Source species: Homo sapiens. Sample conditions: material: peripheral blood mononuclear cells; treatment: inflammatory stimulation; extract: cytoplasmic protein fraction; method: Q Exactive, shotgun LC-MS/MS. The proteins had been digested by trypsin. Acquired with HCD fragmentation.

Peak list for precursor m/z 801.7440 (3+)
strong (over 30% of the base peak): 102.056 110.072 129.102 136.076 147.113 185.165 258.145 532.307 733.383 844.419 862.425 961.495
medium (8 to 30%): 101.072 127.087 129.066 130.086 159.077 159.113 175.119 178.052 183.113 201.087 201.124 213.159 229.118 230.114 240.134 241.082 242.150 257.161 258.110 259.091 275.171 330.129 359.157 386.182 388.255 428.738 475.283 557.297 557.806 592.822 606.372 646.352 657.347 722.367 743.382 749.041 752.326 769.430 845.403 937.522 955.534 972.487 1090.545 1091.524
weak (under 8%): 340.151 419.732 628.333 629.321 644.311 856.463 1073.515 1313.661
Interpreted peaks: 862.43 is y8; 733.38 is y7; 185.17 is a2; 129.10 is y1-18; 961.50 is y9; 258.15 is y2-17; 110.07 is H immonium; 532.31 is y5; 844.42 is y8-18; 102.06 is E immonium; 136.08 is Y immonium; 147.11 is y1; 275.17 is y2; 955.53 is b9; 646.35 is y6; 1090.55 is y10; 201.12 is internal VT; 259.09 is internal EE; 159.08 is internal TG; 129.07 is internal GA; 213.16 is b2; 388.26 is y3; 657.35 is b13^2+; 101.07 is Q immonium; 130.09 is y1-17; 257.16 is y2-18; 201.09 is internal AE; 592.82 is b12^2+; 769.43 is b7; 845.40 is y8-17; 557.30 is b11^2+; 241.08 is internal EE-18; 229.12 is internal EV; 230.11 is internal TGA; 428.74 is b8^2+; 606.37 is b6; 183.11 is internal VT-18; 359.16 is internal TGAE; 330.13 is internal AEE; 937.52 is b9-18; 475.28 is y4; 242.15 is internal LQ; 258.11 is internal GAE; 1073.52 is y10-17; 856.46 is b8; 419.73 is b8-18^2+; 629.32 is y6-17; 628.33 is y6-18
Top hit: LVKGHAYSVTGAEEVESNGSLQK (confident, 99%)
Theoretical neutral mass: 2402.2078 Da; Precursor error: +1.0 ppm; Share of listed intensity explained: 86%; Source protein: Calpain-2 catalytic subunit (CAPN2, P17655); Residues: 258-280; Organism: Homo sapiens; Precursor neutral mass: 2402.210 Da; Order not shown by the fragments: L1-V2, K3-A6, T10-G11